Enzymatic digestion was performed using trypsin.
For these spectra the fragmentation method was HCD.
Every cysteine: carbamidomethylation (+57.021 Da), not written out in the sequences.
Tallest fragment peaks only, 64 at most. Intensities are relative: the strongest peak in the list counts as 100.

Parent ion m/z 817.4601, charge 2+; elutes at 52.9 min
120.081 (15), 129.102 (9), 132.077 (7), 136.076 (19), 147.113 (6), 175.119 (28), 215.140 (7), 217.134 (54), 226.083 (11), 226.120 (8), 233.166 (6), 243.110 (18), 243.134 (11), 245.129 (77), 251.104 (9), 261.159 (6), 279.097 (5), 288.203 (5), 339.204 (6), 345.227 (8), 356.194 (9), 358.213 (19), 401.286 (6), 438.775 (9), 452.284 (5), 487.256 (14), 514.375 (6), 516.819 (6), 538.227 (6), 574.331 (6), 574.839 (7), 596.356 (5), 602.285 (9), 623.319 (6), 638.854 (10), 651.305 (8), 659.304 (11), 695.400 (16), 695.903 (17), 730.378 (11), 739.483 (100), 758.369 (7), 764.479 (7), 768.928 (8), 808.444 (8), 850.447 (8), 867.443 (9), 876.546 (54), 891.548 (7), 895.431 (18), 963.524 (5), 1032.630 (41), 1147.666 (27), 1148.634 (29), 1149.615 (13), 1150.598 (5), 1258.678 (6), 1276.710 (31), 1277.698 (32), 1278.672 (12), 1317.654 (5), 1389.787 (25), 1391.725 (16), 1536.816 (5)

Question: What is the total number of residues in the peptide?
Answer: The peptide is 14 residues long.

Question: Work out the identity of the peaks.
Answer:
- y6, 739.483
- b2, 245.129
- a2, 217.134
- y7, 876.546
- y9, 1032.630
- y11, 1276.710
- y1, 175.119
- y10, 1147.666
- y12, 1389.787
- b3, 358.213
- b8, 895.431
- y12 2+ iso1, 695.903
- y12 2+, 695.400
- imm. F, 120.081
- b4, 487.256
- a7, 730.378
- internal-IE, 243.134
- b6, 659.304
- y11 2+, 638.854
- a8, 867.443
- b5, 602.285
- y7 2+, 438.775
- precursor-H2O 2+, 808.444
- y13 2+, 768.928
- internal-PQ, 226.120
- internal-IE-CO, 215.140
- b7, 758.369
- y9 2+, 516.819
- y4, 514.375
- y3, 401.286
- internal-FI-CO, 233.166
- y10 2+, 574.331
- internal-PQL, 339.204
- internal-FI, 261.159
- y11-H2O, 1258.678
- internal-PQLL, 452.284
- y2, 288.203

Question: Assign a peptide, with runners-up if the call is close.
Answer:
#1 PFIEDGVHPQLLIR - 99%

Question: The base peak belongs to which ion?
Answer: Ion: y6. m/z: 739.483. Corresponds to the last 6 residues (PQLLIR), charge 1+.

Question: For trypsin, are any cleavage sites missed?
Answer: No.